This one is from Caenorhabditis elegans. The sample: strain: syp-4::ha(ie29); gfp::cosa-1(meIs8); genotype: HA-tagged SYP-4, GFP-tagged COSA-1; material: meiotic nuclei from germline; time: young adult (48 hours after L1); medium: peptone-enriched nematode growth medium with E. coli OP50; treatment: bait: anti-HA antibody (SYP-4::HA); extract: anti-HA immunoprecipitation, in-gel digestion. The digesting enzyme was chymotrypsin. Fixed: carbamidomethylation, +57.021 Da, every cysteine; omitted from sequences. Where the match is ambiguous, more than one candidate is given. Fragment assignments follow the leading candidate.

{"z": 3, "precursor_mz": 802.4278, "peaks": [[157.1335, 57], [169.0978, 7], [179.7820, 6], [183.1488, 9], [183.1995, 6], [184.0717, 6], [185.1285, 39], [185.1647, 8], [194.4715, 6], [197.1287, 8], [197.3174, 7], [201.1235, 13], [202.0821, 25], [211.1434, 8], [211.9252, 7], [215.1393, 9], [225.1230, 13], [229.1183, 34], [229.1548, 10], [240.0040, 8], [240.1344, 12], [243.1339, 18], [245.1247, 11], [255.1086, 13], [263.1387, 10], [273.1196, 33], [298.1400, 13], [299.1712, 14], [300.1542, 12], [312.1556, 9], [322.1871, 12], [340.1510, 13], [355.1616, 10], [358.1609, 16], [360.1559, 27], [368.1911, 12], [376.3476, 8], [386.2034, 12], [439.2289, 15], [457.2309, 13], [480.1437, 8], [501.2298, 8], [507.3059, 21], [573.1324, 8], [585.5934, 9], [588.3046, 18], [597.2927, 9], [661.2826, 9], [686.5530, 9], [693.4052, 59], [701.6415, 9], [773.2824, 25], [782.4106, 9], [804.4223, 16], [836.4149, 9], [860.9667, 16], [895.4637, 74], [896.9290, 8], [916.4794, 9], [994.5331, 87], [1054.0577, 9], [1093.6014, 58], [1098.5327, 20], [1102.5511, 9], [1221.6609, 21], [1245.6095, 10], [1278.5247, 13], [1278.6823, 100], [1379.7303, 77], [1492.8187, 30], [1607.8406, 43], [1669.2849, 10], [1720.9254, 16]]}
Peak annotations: 322.1871 (y2 +RF); 507.3059 (y4 +GK); 693.4052 (y6 +SV); 895.4637 (y8 +SD); 994.5331 (y9 +V); 1093.6014 (y10 +V); 1221.6609 (y11 +Q); 1278.6823 (y12 +G); 1379.7303 (y13 +T); 1492.8187 (y14 +L); 1607.8406 (y15 +D); 804.4223 (y15 2+); 1720.9254 (y16 +I); 860.9667 (y16 2+); 1054.0577 (y20 2+); 185.1285 (b2 +AI); 299.1712 (b3 +N); 386.2034 (b4 +S); 916.4794 (y17-H2O 2+); 368.1911 (b4-H2O); 439.2289 (b5-H2O); 157.1335 (a2); 184.0717 (int. NS-H2O); 197.1287 (int. LT-H2O); 201.1235 (int. VE-CO); 202.0821 (int. NS); 215.1393 (int. LT); 225.1230 (int. EI-H2O); 229.1183 (int. VE); 243.1339 (int. EI); 255.1086 (int. NSA-H2O); 273.1196 (int. NSA); 300.1542 (int. AVE); 340.1510 (int. EID-H2O); 358.1609 (int. EID); 457.2309 (int. VEID)
Peptide call: AINSAVEIDLTGQVVSDSVGKRF - firm
Mods: none
Elemental formula: C104H173N29O36
Calculated monoisotopic mass: 2404.2598 Da
Error: +0.7 ppm
Backbone bonds with an ion: 15 of 22
Species: Caenorhabditis elegans
Precursor neutral mass: 2404.262 Da
Peptide ends: one end was not made by the enzyme
Order taken from the database: A1-I2, A5-E7, S16-D17, S18-V19, G20-K21, R22-F23